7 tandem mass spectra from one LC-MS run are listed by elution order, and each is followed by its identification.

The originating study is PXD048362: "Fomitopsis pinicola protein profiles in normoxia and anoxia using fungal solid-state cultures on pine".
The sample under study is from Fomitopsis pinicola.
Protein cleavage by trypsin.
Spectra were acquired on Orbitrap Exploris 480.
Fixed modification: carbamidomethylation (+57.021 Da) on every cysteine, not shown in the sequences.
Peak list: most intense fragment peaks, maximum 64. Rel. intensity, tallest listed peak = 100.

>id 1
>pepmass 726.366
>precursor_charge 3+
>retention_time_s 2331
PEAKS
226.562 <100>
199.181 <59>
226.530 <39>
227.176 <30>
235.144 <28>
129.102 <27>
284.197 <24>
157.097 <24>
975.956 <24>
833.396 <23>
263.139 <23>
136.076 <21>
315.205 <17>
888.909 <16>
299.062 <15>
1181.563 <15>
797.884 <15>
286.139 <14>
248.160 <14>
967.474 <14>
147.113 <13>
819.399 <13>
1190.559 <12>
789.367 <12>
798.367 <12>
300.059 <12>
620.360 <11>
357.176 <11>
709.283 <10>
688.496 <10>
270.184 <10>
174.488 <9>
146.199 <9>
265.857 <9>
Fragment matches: [(147.113, "y1"), (248.160, "y2"), (620.360, "y6"), (1181.563, "y11"), (797.884, "y16²⁺"), (833.396, "y17²⁺"), (975.956, "y20²⁺"), (227.176, "b2"), (284.197, "b3"), (129.102, "y1-H2O"), (789.367, "y16-NH3²⁺"), (888.909, "y18-H2O²⁺"), (199.181, "a2"), (286.139, "int. GVE"), (357.176, "int. GVEA")]
Match: LIGVEAGGEGLDGDHHSATLTK (very likely, 90%)
Source protein: Tryptophan synthase (FOMPIDRAFT_1022172, S8G197)

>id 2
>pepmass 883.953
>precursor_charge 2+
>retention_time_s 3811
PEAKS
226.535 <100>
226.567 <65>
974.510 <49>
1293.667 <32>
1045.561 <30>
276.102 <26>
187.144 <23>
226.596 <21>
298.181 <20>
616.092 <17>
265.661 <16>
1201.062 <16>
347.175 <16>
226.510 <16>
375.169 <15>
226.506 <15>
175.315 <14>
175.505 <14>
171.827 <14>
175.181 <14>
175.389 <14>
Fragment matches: [(974.510, "y9"), (1045.561, "y10"), (1293.667, "y12"), (276.102, "b3"), (375.169, "b4"), (347.175, "a4")]
Match: AGM[+15.9949]VVTFAPSNVTTEVK (very likely, 90%)

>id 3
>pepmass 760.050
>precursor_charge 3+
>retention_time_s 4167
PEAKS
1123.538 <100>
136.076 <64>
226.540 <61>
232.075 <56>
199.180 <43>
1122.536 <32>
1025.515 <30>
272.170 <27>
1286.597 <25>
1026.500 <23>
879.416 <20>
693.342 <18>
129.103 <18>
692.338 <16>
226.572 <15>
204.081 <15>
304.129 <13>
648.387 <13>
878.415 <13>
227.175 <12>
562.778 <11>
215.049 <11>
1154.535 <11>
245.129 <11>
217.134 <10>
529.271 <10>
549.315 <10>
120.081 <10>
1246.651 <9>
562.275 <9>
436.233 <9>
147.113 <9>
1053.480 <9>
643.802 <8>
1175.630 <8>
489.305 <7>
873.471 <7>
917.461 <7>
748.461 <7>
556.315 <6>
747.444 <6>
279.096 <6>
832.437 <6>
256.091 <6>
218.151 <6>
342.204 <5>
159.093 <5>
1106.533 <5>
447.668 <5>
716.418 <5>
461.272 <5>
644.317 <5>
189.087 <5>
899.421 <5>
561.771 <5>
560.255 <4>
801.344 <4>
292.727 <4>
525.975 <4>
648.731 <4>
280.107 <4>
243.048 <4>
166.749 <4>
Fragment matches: [(147.113, "y1"), (461.272, "y4"), (1053.480, "y9"), (1154.535, "y10"), (436.233, "b5"), (549.315, "b6"), (648.387, "b7"), (747.444, "b8"), (129.103, "y1-H2O"), (120.081, "imm(F)"), (136.076, "imm(Y)")]
Match: GAHGIIVVYDVTDNDTFTNVK (very likely, 90%)
Probably co-isolated: ACYPFWYQEPR [z=2] - b2 232.075, y2 272.170, y4 529.271, y5 692.338, y6 878.415, y8 1122.536

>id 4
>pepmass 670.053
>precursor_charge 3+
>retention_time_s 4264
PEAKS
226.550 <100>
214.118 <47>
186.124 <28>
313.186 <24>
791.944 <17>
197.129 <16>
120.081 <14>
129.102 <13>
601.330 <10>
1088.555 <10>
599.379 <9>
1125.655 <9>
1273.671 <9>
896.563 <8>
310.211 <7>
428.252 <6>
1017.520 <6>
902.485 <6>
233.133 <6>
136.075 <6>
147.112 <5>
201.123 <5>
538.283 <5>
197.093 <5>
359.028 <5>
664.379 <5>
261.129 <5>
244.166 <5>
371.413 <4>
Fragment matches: [(601.330, "y5"), (902.485, "y8"), (1017.520, "y9"), (1088.555, "y10"), (1273.671, "y12"), (791.944, "y15²⁺"), (214.118, "b2"), (313.186, "b3"), (197.093, "b2-NH3"), (186.124, "a2"), (664.379, "prec-NH3³⁺"), (197.129, "int. PV"), (201.123, "int. SL"), (310.211, "int. VIP")]
Match: VNVIPVIGKADSLTPSELR (very likely, 90%)

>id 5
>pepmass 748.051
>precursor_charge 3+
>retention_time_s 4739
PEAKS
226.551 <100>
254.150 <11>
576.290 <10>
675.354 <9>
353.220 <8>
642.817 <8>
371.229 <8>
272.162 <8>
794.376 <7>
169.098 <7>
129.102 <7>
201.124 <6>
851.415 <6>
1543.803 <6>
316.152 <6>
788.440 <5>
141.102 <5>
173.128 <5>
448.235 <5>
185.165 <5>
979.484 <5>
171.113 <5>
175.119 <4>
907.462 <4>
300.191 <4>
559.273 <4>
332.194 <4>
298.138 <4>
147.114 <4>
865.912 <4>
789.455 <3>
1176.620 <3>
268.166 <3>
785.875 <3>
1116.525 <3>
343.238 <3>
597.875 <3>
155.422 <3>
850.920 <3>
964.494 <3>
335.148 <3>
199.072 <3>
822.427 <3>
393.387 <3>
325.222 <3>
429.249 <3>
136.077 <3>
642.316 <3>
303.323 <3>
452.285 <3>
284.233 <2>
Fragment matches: [(147.114, "y1"), (332.194, "y3"), (979.484, "y9"), (642.817, "y12²⁺"), (794.376, "y15²⁺"), (850.920, "y16²⁺"), (907.462, "y17²⁺"), (316.152, "b3"), (129.102, "y1-H2O"), (199.072, "b2-H2O"), (298.138, "b3-H2O")]
Match: ESVLLISTDPAHNLSDAFGQK (very likely, 90%)

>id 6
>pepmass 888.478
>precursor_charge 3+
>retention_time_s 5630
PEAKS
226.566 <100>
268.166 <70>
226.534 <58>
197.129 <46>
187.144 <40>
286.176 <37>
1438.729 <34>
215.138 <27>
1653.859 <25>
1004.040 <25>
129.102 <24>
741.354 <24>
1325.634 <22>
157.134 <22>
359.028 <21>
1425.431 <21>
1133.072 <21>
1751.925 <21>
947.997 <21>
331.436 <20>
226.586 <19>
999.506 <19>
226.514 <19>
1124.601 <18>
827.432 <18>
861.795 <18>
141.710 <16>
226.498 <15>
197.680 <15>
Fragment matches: [(1325.634, "y12"), (1438.729, "y13"), (1751.925, "y16"), (1004.040, "y19²⁺"), (215.138, "b2"), (286.176, "b3"), (129.102, "y1-H2O"), (197.129, "b2-H2O"), (268.166, "b3-H2O"), (187.144, "a2")]
Match: ITAIEELAAVTILCSDKTGTLTTNK (very likely, 90%)

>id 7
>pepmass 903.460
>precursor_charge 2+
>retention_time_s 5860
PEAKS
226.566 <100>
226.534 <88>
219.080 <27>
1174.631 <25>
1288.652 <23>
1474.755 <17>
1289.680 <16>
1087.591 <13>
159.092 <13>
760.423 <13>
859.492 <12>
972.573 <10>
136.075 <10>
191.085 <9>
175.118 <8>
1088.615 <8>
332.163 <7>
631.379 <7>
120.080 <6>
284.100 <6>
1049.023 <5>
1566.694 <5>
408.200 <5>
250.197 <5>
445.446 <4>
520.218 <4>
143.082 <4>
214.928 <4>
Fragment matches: [(175.118, "y1"), (631.379, "y5"), (760.423, "y6"), (859.492, "y7"), (972.573, "y8"), (1087.591, "y9"), (1174.631, "y10"), (1474.755, "y12"), (219.080, "b2"), (332.163, "b3"), (191.085, "a2"), (159.092, "imm(W)")]
Match: SMIWNSDLVETLELR (near certain, 99%)
Source protein: Succinate dehydrogenase [ubiquinone] flavoprotein subunit, mitochondrial (FOMPIDRAFT_1024584, S8E591)